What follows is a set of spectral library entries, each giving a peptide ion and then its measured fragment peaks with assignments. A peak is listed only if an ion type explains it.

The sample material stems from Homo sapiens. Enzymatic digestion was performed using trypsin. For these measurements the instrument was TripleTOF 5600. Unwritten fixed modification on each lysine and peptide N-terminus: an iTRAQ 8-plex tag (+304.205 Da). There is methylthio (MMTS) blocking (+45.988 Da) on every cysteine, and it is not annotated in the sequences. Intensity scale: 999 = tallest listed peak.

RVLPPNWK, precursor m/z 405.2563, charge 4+
159.091 ... 776 imm W
231.160 ... 227 b1++
310.693 ... 94 y2-NH3++
451.316 ... 999 y1
637.399 ... 57 y2
645.471 ... 334 a3
673.468 ... 486 b3
770.524 ... 210 b4
981.618 ... 220 b6
Certainty: very high

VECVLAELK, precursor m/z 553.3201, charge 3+
404.281 ... 250 b1
451.312 ... 999 y1
564.409 ... 624 y2
682.324 ... 375 b3
781.394 ... 624 b4
965.522 ... 125 b6
Certainty: very high

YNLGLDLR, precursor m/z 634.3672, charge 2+
136.077 ... 251 imm Y
158.093 ... 41 y1-NH3
175.120 ... 163 y1
271.178 ... 56 y2-NH3
288.204 ... 999 y2
305.211 ... 95 intact tag
399.225 ... 16 LGLD internal
403.225 ... 22 y3
440.278 ... 50 a1
468.276 ... 120 b1
573.339 ... 36 y5
582.314 ... 97 b2
625.857 ... 20 precursor-NH3++
667.410 ... 29 a3
686.427 ... 39 y6
695.404 ... 50 b3
752.415 ... 41 b4
783.448 ... 20 y7-NH3
800.471 ... 87 y7
865.498 ... 25 b5
963.527 ... 319 b6-NH3
980.533 ... 312 b6
1267.726 ... 947 precursor
Certainty: very high

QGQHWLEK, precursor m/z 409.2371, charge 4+
110.072 ... 748 imm H
159.093 ... 645 imm W
305.210 ... 293 intact tag
323.148 ... 85 GQH internal
433.274 ... 111 b1
451.313 ... 999 y1
471.249 ... 54 b5++
490.288 ... 128 b2
562.348 ... 77 y2-H2O
580.364 ... 130 y2
618.350 ... 257 b3
693.444 ... 60 y3
755.407 ... 171 b4
879.523 ... 33 y4
Certainty: very high

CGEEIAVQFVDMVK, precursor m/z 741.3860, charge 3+
451.315 ... 999 y1
454.209 ... 114 b1
490.226 ... 116 QFVD internal
681.424 ... 274 y3
769.308 ... 673 b4
796.445 ... 388 y4
882.400 ... 420 b5
895.515 ... 235 y5
953.443 ... 606 b6
1052.522 ... 194 b7
1153.625 ... 48 y7-NH3
1180.574 ... 194 b8
Certainty: very high

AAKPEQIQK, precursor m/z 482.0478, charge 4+
348.256 ... 70 a1
376.247 ... 500 b1
440.297 ... 999 b3++
447.281 ... 226 b2
451.317 ... 879 y1
553.343 ... 113 b5++
562.345 ... 368 y2-NH3
579.376 ... 191 y2
617.372 ... 226 b6++
692.462 ... 59 y3
Certainty: high